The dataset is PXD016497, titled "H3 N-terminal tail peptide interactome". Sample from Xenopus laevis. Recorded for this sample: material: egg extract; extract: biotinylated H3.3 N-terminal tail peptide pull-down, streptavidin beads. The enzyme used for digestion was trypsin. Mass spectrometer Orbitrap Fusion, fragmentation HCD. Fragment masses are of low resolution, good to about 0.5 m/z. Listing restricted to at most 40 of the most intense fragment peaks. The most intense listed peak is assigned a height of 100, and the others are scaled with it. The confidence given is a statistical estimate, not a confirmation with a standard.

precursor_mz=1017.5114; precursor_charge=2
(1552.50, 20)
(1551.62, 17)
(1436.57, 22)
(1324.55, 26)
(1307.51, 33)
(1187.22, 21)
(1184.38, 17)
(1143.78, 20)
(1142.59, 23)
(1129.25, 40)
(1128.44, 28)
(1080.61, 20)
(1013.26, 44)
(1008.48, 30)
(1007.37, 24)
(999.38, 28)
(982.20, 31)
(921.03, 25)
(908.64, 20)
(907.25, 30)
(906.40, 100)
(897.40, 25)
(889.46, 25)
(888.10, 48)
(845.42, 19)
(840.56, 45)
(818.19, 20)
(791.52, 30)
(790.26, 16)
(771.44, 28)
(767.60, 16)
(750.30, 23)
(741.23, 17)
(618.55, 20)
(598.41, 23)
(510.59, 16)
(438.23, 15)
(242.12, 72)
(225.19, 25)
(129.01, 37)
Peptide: LQLKDEGQTDPVGTNYQK
Chance of being right: 99%
Mods: none
Monoisotopic mass: 2033.0065 Da
Mass error: +0.8 ppm
Share of listed intensity explained: 50%
Backbone bonds with an ion: 9 of 17
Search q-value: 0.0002
Neutral mass: 2033.008 Da
Order not fixed by the main ion series: L1-Q2, G7-T9, P11-V12, G13-N15, Y16-K18
Interpreted peaks:
m/z 906.40: y8
m/z 242.12: b2
m/z 840.56: y15^2+
m/z 1013.26: b9
m/z 129.01: y1-H2O
m/z 1307.51: y12
m/z 1008.48: p-H2O^2+
m/z 907.25: y8 M+1
m/z 1128.44: b10
m/z 1324.55: b12
m/z 897.40: y16^2+
m/z 598.41: b5
m/z 1436.57: y13
m/z 1552.50: y14 M+1
m/z 1551.62: y14
m/z 438.23: y3